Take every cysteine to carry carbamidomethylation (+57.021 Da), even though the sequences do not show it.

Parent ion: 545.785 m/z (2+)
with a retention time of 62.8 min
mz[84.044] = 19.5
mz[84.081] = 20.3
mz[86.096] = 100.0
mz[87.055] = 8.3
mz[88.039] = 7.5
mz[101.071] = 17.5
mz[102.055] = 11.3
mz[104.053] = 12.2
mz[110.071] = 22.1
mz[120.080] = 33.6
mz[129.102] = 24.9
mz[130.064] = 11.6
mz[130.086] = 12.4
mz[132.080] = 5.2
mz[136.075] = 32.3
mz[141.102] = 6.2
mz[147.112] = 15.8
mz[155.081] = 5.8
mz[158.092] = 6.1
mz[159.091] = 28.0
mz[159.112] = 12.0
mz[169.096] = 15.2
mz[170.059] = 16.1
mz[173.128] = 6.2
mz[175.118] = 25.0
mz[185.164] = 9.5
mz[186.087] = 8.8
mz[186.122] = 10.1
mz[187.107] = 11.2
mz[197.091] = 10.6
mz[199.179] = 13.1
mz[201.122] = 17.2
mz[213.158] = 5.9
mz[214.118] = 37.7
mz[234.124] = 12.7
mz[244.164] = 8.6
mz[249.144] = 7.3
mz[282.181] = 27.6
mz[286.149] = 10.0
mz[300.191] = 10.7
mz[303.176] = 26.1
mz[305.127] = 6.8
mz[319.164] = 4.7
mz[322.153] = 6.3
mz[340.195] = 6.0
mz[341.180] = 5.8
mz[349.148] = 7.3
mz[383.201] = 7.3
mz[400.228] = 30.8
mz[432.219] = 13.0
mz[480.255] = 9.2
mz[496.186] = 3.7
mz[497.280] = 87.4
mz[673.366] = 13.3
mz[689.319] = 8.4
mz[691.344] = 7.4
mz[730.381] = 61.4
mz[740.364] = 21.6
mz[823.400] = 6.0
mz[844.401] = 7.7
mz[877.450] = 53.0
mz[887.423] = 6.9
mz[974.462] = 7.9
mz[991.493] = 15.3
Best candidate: VNFGQLEQR (medium); else VNFGQIEQR (very low)
Mass alone cannot separate the I and L versions.
Precursor neutral mass: 1089.555 Da
Matched peaks for the leading candidate:
- 175.118: y1
- 303.176: y2
- 432.219: y3
- 673.366: y5
- 730.381: y6
- 877.450: y7
- 991.493: y8
- 214.118: b2
- 158.092: y1-NH3
- 286.149: y2-NH3
- 974.462: y8-NH3
- 197.091: b2-NH3
- 186.122: a2
- 84.044: imm E-H2O
- 86.096: imm L/I
- 87.055: imm N
- 101.071: imm Q
- 102.055: imm E
- 120.080: imm F
Apparently also in the isolation window: VSLVYGQM[Oxidation]NEPPGAR (3+, m/z 545.27): b2 187.107, b3 300.191, y4 400.228, y5 497.280, y7 740.364

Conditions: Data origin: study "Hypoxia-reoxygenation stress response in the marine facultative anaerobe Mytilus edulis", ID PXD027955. Sample organism: Mytilus edulis. Experimental condition: material: digestive gland mitochondria; extract: phosphoprotein enrichment; treatment: normoxic control. Enzymatic digestion was performed using trypsin. The mass spectrometer used for acquisition was Q Exactive.